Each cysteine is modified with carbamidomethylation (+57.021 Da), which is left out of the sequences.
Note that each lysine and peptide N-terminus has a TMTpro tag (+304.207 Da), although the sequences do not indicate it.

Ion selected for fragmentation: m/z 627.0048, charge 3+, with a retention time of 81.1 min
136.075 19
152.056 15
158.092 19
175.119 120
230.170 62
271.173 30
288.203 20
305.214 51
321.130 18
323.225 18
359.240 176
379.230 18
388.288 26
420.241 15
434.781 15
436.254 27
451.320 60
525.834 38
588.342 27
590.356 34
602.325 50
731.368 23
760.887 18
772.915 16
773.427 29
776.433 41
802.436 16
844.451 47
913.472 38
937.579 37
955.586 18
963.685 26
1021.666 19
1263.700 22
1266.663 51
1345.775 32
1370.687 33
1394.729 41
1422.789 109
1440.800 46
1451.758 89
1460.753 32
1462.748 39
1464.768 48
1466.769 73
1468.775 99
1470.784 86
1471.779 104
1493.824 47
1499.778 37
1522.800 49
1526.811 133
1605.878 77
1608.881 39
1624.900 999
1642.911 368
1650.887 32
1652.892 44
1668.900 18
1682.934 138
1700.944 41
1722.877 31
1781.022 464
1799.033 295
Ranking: {"MKS(+79.97)LEQDALR": "confident"}
Elemental formula: C65[13C]14H138N17[15N]4O26PS | Theoretical neutral mass: 1877.9931 Da | Precursor error: -0.3 ppm | Cleavages seen: 8 of 9 | Protein: Protein scribble homolog (Scrib, Q80U72) | Protein's organism: Mus musculus | Precursor neutral mass: 1877.993 Da | Residues whose order the peaks leave open: Q6-D7
Fragment assignments: 175.119 is y1, 288.203 is y2, 359.240 is y3, 602.325 is y5, 731.368 is y6, 844.451 is y7, 436.254 is b1, 434.781 is b2++, 760.887 is b7++, 158.092 is y1-NH3, 271.173 is y2-NH3, 913.472 is y8-H3PO4, 1345.775 is y9-H3PO4, 937.579 is b3-H3PO4, 525.834 is b4-H3PO4++, 590.356 is b5-H3PO4++, 1422.789 is b7-H3PO4, 1493.824 is b8-H3PO4, 305.214 is intact tag

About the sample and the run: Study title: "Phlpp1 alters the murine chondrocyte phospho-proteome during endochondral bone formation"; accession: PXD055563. The sample is from Mus musculus. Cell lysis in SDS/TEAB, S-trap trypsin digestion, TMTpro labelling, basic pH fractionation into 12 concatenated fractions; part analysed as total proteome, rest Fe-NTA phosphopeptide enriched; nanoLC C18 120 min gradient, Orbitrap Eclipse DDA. Sample details: material: chondrocytes; extract: phosphopeptide enriched (Fe-NTA); fraction: 02. Proteins were proteolysed with trypsin.